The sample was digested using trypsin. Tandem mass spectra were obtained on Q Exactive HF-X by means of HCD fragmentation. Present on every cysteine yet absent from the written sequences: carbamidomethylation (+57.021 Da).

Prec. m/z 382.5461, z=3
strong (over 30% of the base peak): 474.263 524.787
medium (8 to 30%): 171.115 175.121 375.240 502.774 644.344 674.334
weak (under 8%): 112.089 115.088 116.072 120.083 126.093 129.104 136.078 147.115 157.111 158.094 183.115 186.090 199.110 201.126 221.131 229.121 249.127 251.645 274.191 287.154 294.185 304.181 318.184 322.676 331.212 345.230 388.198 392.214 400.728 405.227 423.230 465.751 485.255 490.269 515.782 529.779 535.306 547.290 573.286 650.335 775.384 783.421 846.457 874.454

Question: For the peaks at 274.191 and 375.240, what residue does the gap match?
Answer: The step is 101.049; threonine (T) has residue mass 101.048 and matches it.

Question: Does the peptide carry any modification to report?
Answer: No modification to report.

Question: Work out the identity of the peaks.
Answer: 175.121 [y1 +R] | 274.191 [y2 +V] | 375.240 [y3 +T] | 490.269 [y4 +D] | 547.290 [y5 +G] | 644.344 [y6 +P] | 322.676 [y6^2+] | 400.728 [y7^2+ +R] | 474.263 [y8^2+ +F] | 524.787 [y9^2+ +T] | 199.110 [b2 +PT] | 251.645 [b4^2+ +FR] | 157.111 [y1-H2O] | 158.094 [y1-NH3] | 783.421 [y7-NH3] | 392.214 [y7-NH3^2+] | 465.751 [y8-NH3^2+] | 515.782 [y9-H2O^2+] | 485.255 [b4-NH3] | 171.115 [a2] | 318.184 [a3] | 183.115 [internal-TV-H2O] | 201.126 [internal-TV] | 221.131 [internal-TF-CO] | 249.127 [internal-TF] | 304.181 [internal-FR] | 405.227 [internal-TFR] | 112.089 [immonium R-NH3] | 120.083 [immonium F]

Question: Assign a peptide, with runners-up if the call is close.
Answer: PTFRPGDTVR
Estimated probability: 0.99

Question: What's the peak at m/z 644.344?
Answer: mz=644.344; ion=y6; description=the last 6 residues (PGDTVR), charge 1+

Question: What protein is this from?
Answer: Large ribosomal subunit protein bL19 (rplS, A0A2R8A0K7, Carnobacterium divergens), residues 18 to 27.

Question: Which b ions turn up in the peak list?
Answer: b2 and b4.